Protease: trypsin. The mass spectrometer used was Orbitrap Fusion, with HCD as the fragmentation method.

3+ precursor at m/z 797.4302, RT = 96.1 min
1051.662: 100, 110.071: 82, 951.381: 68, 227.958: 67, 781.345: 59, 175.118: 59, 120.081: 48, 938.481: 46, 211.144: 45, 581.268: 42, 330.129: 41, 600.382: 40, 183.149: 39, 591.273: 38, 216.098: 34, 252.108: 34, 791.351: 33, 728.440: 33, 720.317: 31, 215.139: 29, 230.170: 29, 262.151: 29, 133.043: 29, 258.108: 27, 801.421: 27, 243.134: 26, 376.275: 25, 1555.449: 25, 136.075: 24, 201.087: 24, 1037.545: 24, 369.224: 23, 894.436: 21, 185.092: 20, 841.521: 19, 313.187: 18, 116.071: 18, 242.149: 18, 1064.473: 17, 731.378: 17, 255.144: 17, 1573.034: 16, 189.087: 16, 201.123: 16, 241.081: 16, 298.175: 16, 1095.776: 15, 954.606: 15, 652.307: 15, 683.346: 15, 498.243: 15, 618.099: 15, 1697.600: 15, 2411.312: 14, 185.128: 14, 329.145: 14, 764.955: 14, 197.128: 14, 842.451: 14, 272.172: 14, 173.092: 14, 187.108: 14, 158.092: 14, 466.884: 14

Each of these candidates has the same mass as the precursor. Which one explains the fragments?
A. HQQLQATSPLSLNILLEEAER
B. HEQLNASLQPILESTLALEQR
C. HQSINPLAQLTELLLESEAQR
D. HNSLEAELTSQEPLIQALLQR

Answer: D, HNSLEAELTSQEPLIQALLQR.

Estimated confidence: 99%
Ions assigned:
y1 175.12
y5 600.38
y6 728.44
y7 841.52
y8 954.61
y9 1051.66
b2 252.11
b5 581.27
b6 652.31
b7 781.35
b8 894.44
b9^2+ 498.24
y1-NH3 158.09
int IQA 313.19
int EAE 330.13
imm. H 110.07